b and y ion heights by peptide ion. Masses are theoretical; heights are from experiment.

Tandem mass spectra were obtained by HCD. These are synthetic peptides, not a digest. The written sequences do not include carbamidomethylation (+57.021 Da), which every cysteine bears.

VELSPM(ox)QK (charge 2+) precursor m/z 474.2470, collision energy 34
147.113  0.05 y_1
229.118  0.85 b_2
260.133  0.07 y_4 2+
275.171  0.12 y_2
303.649  0.03 y_5 2+
342.202  0.05 b_3
422.207  0.12 y_3
429.234  0.01 b_4
519.260  1.00 y_4
606.292  0.48 y_5
719.376  0.51 y_6
848.418  0.19 y_7

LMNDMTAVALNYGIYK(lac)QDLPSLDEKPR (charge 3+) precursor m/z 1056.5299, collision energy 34
175.119  0.25 y_1
245.132  0.25 b_2
272.172  0.29 y_2
359.175  0.08 b_3
400.267  0.16 y_3
471.256  0.18 y_8 2+
474.202  0.17 b_4
529.309  0.35 y_4
644.336  0.12 y_5
941.505  1.00 y_8
1054.589  0.36 y_9
1146.597  0.17 y_19 2+
1169.616  0.30 y_10
1297.675  0.22 y_11
1497.791  0.36 y_12
1660.854  0.42 y_13
1773.938  0.12 y_14
1830.960  0.16 y_15

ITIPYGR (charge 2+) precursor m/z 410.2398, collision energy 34
175.119  0.14 y_1
215.139  0.16 b_2
232.140  0.05 y_2
246.632  0.15 y_4 2+
395.204  0.10 y_3
492.257  1.00 y_4
605.341  0.25 y_5
706.388  0.22 y_6

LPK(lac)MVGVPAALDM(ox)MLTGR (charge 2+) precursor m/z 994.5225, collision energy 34
175.119  0.18 y_1
211.144  0.11 b_2
232.140  0.03 y_2
333.188  0.05 y_3
411.260  0.78 b_3
446.272  0.03 y_4
542.301  0.31 b_4
577.313  0.03 y_5
596.297  0.03 y_11 2+
641.369  0.13 b_5
698.391  0.17 b_6
724.348  0.12 y_6
797.459  0.11 b_7
839.375  0.02 y_7
937.980  0.03 y_17 2+
952.459  0.02 y_8
1023.496  0.04 y_9
1094.533  0.02 y_10
1191.586  1.00 y_11
1290.654  0.07 y_12
1347.676  0.35 y_13
1446.744  0.18 y_14
1577.785  0.15 y_15
1777.901  0.05 y_16

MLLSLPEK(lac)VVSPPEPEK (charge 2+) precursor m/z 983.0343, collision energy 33
147.113  0.04 y_1
245.132  0.08 b_2
358.216  0.02 b_3
373.208  0.04 y_3
445.248  0.02 b_4
599.304  0.02 y_5
696.356  0.16 y_6
783.388  0.06 y_7
882.457  0.02 y_8
981.525  0.02 y_9
984.543  1.00 b_8
1181.641  0.01 y_10
1407.737  0.06 y_12

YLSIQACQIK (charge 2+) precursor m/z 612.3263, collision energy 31
147.113  0.72 y_1
260.197  0.10 y_2
277.155  0.48 b_2
364.187  0.20 b_3
388.255  0.09 y_3
430.737  0.03 y_7 2+
474.253  0.05 y_8 2+
477.271  0.06 b_4
548.286  0.22 y_4
605.329  0.19 b_5
619.323  0.12 y_5
747.382  0.52 y_6
860.466  0.13 y_7
947.498  1.00 y_8
1060.582  0.08 y_9

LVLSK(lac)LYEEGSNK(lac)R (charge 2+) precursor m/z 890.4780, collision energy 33
175.119  0.19 y_1
213.160  0.38 b_2
326.244  0.08 b_3
375.235  0.04 y_2
413.276  0.05 b_4
489.278  0.05 y_3
576.310  0.06 y_4
613.392  0.06 b_5
633.331  0.35 y_5
684.344  0.01 y_10 2+
726.476  0.02 b_6
762.374  0.29 y_6
889.539  0.01 b_7
891.417  0.42 y_7
1054.480  1.00 y_8
1167.564  0.70 y_9
1367.680  0.20 y_10
1454.712  0.38 y_11
1567.796  0.20 y_12

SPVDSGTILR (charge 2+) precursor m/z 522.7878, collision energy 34
175.119  1.00 y_1
185.092  0.31 b_2
284.160  0.06 b_3
288.203  0.31 y_2
399.187  0.10 b_4
401.287  0.11 y_3
479.272  0.13 y_9 2+
486.219  0.04 b_5
559.356  0.09 y_5
646.388  0.35 y_6
761.415  0.71 y_7
860.484  0.41 y_8

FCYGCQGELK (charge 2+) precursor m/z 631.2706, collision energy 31
147.113  0.30 y_1
260.197  0.34 y_2
308.106  0.61 b_2
446.261  0.21 y_4
471.170  0.06 b_3
477.721  0.02 y_8 2+
528.191  0.05 b_4
557.736  0.02 y_9 2+
574.320  0.09 y_5
688.222  0.02 b_5
734.350  0.18 y_6
791.372  0.72 y_7
954.435  1.00 y_8
1114.466  0.13 y_9

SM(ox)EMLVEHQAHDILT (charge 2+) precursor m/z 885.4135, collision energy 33
233.150  0.08 y_2
235.075  0.57 b_2
364.117  0.94 b_3
495.158  0.37 b_4
586.757  0.05 b_10 2+
598.320  0.10 y_5
608.242  0.16 b_5
655.287  0.11 b_11 2+
669.357  0.05 y_6
707.310  0.07 b_6
712.800  1.00 b_12 2+
769.342  0.19 b_13 2+
797.415  0.06 y_7
825.884  0.05 b_14 2+
934.474  0.15 y_8
973.412  0.08 b_8
1063.517  0.15 y_9
1101.470  0.09 b_9
1162.585  0.13 y_10
1172.507  0.20 b_10
1275.669  0.13 y_11
1406.710  0.06 y_12
1424.593  0.04 b_12
1535.752  0.07 y_13

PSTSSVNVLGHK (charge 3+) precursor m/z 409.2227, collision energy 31
147.113  1.00 y_1
185.092  0.25 b_2
227.642  0.01 y_4 2+
284.172  0.09 y_2
334.198  0.04 y_6 2+
341.193  0.31 y_3
383.732  0.01 y_7 2+
427.248  0.02 y_8 2+
454.277  0.22 y_4
460.204  0.24 b_5
470.764  0.06 y_9 2+
521.288  0.10 y_10 2+
553.346  0.11 y_5
559.272  0.05 b_6
564.804  0.01 y_11 2+
667.389  0.20 y_6
673.315  0.08 b_7
766.457  0.01 y_7
772.384  0.02 b_8
853.489  0.02 y_8
885.468  0.01 b_9
940.521  0.02 y_9